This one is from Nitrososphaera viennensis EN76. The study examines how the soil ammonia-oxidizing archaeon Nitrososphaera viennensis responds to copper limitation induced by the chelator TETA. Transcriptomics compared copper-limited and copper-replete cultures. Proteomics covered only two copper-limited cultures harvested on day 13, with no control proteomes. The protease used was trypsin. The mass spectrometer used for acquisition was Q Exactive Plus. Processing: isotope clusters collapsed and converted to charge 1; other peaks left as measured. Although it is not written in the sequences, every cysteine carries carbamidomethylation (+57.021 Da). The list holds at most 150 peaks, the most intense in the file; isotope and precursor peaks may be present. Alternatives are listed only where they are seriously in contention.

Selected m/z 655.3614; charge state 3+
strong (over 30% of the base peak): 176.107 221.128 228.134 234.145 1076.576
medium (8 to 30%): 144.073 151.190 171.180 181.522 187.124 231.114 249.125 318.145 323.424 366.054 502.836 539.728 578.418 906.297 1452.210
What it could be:
#1 FTSIIGGLVDIIERTDSK (confidence 0.60)
Measured neutral mass: 1963.062 Da
Fragment matches:
- 221.128: a2
- 228.134: int. IGG
- 231.114: b2-H2O
- 234.145: y2
- 249.125: b2
- 318.145: b3-H2O
- 1076.576: y9